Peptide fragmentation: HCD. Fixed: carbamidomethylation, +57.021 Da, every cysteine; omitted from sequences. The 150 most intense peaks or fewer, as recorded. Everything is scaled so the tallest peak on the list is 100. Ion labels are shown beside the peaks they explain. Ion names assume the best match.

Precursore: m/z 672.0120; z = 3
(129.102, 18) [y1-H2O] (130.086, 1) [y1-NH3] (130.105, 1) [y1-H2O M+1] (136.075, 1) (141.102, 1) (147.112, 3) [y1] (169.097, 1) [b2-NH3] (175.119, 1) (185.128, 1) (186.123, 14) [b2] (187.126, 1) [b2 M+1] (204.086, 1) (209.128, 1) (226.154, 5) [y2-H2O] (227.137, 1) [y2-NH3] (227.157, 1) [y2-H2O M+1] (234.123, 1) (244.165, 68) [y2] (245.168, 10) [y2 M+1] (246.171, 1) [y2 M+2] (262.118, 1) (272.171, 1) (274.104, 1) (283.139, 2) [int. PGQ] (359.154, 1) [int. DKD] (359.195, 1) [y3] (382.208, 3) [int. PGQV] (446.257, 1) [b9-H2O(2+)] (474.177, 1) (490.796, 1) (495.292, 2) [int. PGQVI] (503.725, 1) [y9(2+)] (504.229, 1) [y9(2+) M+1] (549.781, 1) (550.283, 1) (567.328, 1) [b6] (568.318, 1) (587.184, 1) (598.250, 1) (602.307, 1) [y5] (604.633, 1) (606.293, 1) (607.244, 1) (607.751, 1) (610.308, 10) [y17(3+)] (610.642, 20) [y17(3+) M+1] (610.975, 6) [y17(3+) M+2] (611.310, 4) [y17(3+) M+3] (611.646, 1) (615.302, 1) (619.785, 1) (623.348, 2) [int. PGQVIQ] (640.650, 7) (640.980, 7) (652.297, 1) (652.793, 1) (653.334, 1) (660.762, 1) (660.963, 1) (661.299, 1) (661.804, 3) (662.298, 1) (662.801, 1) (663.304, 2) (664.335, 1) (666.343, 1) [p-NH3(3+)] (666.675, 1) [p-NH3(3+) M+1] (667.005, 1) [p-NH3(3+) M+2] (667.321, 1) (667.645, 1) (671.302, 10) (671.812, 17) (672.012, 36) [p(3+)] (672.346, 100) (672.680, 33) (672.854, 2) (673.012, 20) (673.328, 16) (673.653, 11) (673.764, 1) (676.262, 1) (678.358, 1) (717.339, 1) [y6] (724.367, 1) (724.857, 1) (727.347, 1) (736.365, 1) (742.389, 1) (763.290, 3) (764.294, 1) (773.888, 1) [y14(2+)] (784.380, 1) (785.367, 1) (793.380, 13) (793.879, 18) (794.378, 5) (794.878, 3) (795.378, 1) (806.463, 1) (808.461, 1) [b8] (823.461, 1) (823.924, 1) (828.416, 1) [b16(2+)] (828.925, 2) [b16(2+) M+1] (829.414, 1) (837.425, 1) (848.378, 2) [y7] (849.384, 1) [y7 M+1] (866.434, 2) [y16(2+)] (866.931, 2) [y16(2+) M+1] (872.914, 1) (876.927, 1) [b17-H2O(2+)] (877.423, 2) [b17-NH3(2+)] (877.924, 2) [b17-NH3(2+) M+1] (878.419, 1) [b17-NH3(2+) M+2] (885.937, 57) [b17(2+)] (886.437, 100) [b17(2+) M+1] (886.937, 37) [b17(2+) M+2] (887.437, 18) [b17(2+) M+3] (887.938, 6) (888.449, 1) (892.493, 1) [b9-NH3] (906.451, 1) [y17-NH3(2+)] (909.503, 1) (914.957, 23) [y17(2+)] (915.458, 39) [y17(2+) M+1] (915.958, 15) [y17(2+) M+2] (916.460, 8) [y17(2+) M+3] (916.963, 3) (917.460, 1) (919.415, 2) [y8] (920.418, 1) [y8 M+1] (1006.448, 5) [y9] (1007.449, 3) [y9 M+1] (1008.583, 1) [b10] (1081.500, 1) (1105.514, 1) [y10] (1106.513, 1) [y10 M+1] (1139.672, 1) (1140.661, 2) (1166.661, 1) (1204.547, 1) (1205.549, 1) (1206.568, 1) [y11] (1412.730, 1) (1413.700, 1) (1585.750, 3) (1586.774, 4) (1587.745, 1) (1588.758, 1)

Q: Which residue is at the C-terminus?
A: K, lysine.

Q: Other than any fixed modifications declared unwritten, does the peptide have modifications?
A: No, nothing to report.

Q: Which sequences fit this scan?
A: GKPGQVIQTVSAMDKDDPK [near certain]